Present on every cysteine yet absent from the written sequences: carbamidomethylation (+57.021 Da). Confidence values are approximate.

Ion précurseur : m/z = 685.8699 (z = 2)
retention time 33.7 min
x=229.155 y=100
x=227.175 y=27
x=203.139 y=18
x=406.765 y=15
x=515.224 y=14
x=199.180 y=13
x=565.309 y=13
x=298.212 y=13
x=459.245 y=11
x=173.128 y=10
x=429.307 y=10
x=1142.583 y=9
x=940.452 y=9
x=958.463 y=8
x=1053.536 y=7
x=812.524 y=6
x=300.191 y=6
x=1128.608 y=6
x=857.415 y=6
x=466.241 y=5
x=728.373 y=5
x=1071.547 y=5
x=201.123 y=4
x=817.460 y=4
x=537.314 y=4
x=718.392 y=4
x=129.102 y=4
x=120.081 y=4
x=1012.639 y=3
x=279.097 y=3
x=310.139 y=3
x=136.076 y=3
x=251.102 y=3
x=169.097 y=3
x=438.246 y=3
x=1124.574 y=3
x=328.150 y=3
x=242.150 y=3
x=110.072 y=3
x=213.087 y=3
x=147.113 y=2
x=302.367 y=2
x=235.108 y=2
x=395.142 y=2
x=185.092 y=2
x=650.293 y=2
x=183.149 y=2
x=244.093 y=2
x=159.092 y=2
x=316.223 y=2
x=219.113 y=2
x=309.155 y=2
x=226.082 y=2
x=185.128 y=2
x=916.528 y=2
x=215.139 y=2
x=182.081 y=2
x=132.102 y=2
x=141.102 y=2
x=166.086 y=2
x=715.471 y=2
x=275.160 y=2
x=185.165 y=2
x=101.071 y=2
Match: LTNHVYETLAPL
Confidence: 99%
Modified residues: none
Chemical formula: C63H99N15O19
Calculated monoisotopic mass: 1369.7242 Da
Precursor error: +0.8 ppm
Backbone bonds with an ion: 9 of 11
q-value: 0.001
Measured neutral mass: 1369.725 Da
Order not fixed by the main ion series: L1-T2, N3-H4
Peak identities:
x=229.155 y=100 [y(2)]
x=227.175 y=27 [unassigned]
x=203.139 y=18 [unassigned]
x=406.765 y=15 [unassigned]
x=515.224 y=14 [unassigned]
x=199.180 y=13 [unassigned]
x=565.309 y=13 [b(5)]
x=298.212 y=13 [unassigned]
x=459.245 y=11 [unassigned]
x=173.128 y=10 [unassigned]
x=429.307 y=10 [unassigned]
x=1142.583 y=9 [b(10)]
x=940.452 y=9 [b(8)-H2O]
x=958.463 y=8 [b(8)]
x=1053.536 y=7 [b(9)-H2O]
x=812.524 y=6 [unassigned]
x=300.191 y=6 [y(3)]
x=1128.608 y=6 [unassigned]
x=857.415 y=6 [b(7)]
x=466.241 y=5 [b(4)]
x=728.373 y=5 [b(6)]
x=1071.547 y=5 [b(9)]
x=201.123 y=4 [unassigned]
x=817.460 y=4 [unassigned]
x=537.314 y=4 [a(5)]
x=718.392 y=4 [unassigned]
x=129.102 y=4 [unassigned]
x=120.081 y=4 [unassigned]
x=1012.639 y=3 [unassigned]
x=279.097 y=3 [unassigned]
x=310.139 y=3 [unassigned]
x=136.076 y=3 [immonium Y]
x=251.102 y=3 [unassigned]
x=169.097 y=3 [int AP]
x=438.246 y=3 [a(4)]
x=1124.574 y=3 [b(10)-H2O]
x=328.150 y=3 [unassigned]
x=242.150 y=3 [unassigned]
x=110.072 y=3 [immonium H]
x=213.087 y=3 [unassigned]
x=147.113 y=2 [unassigned]
x=302.367 y=2 [unassigned]
x=235.108 y=2 [unassigned]
x=395.142 y=2 [unassigned]
x=185.092 y=2 [unassigned]
x=650.293 y=2 [unassigned]
x=183.149 y=2 [unassigned]
x=244.093 y=2 [unassigned]
x=159.092 y=2 [unassigned]
x=316.223 y=2 [unassigned]
x=219.113 y=2 [unassigned]
x=309.155 y=2 [unassigned]
x=226.082 y=2 [unassigned]
x=185.128 y=2 [int LA]
x=916.528 y=2 [unassigned]
x=215.139 y=2 [b(2)]
x=182.081 y=2 [unassigned]
x=132.102 y=2 [y(1)]
x=141.102 y=2 [int AP-CO]
x=166.086 y=2 [unassigned]
x=715.471 y=2 [unassigned]
x=275.160 y=2 [unassigned]
x=185.165 y=2 [unassigned]
x=101.071 y=2 [unassigned]

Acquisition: Species sampled: Legionella pneumophila. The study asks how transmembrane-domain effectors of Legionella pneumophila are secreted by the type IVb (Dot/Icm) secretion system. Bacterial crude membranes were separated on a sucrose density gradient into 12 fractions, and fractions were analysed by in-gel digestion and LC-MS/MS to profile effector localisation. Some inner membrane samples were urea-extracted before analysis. Proteins were digested with trypsin. MS/MS on Q Exactive, fragmentation by HCD.